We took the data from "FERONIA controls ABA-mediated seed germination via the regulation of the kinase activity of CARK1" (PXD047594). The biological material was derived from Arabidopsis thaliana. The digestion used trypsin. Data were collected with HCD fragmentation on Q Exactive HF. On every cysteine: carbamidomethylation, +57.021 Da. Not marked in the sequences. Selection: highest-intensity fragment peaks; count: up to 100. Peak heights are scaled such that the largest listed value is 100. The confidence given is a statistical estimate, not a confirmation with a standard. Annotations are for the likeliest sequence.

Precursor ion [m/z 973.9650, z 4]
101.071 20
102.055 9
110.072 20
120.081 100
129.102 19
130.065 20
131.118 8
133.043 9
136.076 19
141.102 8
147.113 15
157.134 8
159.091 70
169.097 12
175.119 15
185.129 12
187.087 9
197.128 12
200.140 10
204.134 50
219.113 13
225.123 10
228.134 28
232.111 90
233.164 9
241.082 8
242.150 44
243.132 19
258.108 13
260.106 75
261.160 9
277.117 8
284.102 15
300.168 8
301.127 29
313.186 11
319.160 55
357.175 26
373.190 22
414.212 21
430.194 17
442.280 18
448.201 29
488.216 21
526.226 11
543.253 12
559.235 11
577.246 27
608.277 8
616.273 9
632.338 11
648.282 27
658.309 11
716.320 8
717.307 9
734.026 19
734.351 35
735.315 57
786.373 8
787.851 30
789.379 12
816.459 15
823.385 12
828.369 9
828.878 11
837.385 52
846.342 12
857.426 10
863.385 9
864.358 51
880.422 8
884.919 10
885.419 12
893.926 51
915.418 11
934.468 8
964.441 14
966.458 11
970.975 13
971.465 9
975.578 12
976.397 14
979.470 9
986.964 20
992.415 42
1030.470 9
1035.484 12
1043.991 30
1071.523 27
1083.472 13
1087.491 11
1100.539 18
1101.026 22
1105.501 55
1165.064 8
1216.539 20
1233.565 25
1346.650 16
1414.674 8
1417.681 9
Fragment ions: {"147.113": "y1", "204.134": "y2", "319.160": "y3", "448.201": "y4", "577.246": "y5", "648.282": "y6", "735.315": "y7", "864.358": "y8", "992.415": "y9", "1105.501": "y10", "1233.565": "y11", "1346.650": "y12", "1417.681": "y13", "260.106": "b2", "373.190": "b3", "488.216": "b4", "616.273": "b5", "786.373": "b7", "915.418": "b8", "1071.523": "b9", "787.851": "b14++", "837.385": "b15++", "893.926": "b16++", "986.964": "b17++", "1043.991": "b18++", "1100.539": "b19++", "129.102": "y1-H2O", "430.194": "y4-H2O", "559.235": "y5-H2O", "717.307": "y7-H2O", "846.342": "y8-H2O", "1087.491": "y10-H2O", "1216.539": "y11-NH3", "608.277": "y11-H2O++", "828.878": "b15-NH3++", "884.919": "b16-H2O++", "885.419": "b16-NH3++", "1035.484": "b18-NH3++", "133.043": "a1", "232.111": "a2", "157.134": "internal-AL-CO", "185.129": "internal-AL", "200.140": "internal-NL-CO", "219.113": "internal-FA", "225.123": "internal-IE-H2O", "228.134": "internal-NL", "242.150": "internal-LQ", "243.132": "internal-IE", "258.108": "internal-QE", "277.117": "internal-EF", "300.168": "internal-LW", "301.127": "internal-WN", "313.186": "internal-ALQ", "357.175": "internal-LDQ", "414.212": "internal-LWN", "543.253": "internal-WNLE", "101.071": "immonium Q", "102.055": "immonium E", "120.081": "immonium F", "159.091": "immonium W"}
Proposed sequence: CVLDQGIERPSM(ox)GDVLWNLEFALQLQESAEEN(deam)GK
Chance of being right: 95%
Monoisotopic mass: 3891.8295 Da
Error: +0.4 ppm